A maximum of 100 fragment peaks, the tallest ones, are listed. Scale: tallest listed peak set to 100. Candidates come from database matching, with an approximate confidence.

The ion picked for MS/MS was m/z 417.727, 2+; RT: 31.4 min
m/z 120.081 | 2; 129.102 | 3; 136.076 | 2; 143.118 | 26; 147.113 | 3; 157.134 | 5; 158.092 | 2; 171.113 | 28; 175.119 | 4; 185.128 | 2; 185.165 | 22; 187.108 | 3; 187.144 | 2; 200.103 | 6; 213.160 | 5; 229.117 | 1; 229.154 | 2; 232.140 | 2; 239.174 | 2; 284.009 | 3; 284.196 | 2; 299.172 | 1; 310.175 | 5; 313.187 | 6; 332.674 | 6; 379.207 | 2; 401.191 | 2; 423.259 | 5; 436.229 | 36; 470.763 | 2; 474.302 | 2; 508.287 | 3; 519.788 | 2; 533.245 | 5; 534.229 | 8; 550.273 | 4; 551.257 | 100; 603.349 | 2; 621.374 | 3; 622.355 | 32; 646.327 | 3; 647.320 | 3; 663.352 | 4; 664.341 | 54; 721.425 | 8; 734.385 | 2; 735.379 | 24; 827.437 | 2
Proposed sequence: VALDGFGR, 99%
PTMs: none | Elemental formula: C37H59N11O11 | Monoisotopic mass: 833.4396 Da | Precursor neutral mass: 833.439 Da
Ion assignments:
120.081 imm F
143.118 a2
157.134 internal-AL-CO
158.092 y1-NH3
171.113 b2
175.119 y1
185.128 internal-AL
229.117 internal-LD
232.140 y2
284.196 b3
332.674 y6++
379.207 y3
436.229 y4
533.245 y5-H2O
534.229 y5-NH3
551.257 y5
646.327 y6-H2O
647.320 y6-NH3
664.341 y6
735.379 y7

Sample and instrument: Organism: Homo sapiens. The data were collected using HCD fragmentation.